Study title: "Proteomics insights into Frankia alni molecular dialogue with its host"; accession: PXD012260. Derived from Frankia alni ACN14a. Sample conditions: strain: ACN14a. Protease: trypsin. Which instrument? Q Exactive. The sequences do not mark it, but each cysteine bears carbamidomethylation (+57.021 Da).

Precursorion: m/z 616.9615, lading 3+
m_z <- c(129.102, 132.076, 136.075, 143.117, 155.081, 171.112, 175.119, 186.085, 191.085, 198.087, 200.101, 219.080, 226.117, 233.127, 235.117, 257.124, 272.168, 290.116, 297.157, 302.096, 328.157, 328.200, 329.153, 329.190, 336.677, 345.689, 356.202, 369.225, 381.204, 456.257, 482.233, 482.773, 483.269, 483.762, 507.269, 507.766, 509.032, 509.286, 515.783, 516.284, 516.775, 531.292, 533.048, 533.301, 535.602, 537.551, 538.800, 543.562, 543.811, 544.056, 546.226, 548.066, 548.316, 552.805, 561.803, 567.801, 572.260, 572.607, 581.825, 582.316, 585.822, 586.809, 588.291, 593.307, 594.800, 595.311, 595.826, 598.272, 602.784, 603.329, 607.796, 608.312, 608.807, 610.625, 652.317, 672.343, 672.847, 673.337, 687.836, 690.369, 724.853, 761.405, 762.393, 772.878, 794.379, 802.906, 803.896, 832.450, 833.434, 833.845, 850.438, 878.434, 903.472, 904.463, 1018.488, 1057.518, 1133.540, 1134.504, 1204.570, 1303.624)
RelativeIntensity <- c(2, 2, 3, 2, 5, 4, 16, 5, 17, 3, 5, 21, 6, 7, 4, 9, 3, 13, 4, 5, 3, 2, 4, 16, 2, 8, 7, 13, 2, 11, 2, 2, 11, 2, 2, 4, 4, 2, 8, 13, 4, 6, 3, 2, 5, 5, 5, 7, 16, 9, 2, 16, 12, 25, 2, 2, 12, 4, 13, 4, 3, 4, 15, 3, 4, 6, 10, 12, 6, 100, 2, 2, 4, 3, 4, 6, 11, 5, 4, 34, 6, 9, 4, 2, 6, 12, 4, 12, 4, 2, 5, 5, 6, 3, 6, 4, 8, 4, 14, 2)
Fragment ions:
175.119 → y1 +R
272.168 → y2 +P
369.225 → y3 +P
456.257 → y4 +S
593.307 → y5 +H
297.157 → y5++
690.369 → y6 +P
345.689 → y6++
761.405 → y7 +A
381.204 → y7++
832.450 → y8 +A
903.472 → y9 +A
1018.488 → y10 +D
1133.540 → y11 +D
1204.570 → y12 +A
602.784 → y12++
1303.624 → y13 +V
652.317 → y13++
687.836 → y14++ +A
219.080 → b2 +M(ox)A
290.116 → b3 +A
546.226 → b6 +GQA
673.337 → y6-NH3
336.677 → y6-H2O++
155.081 → b2-CH4SO
226.117 → b3-CH4SO
482.233 → b6-CH4SO
191.085 → a2
200.101 → int(AAG)
257.124 → int(AGQ)
302.096 → int(ADD)
Best candidate: M(ox)AAGQAVADDAAAPHSPPR
Confidence in the match: secure
Monoisotopic mass: 1847.8584 Da | Bonds covered: 16 of 18 | Observed mass: 1847.863 Da | Order not shown by the fragments: M1-A2, G4-Q5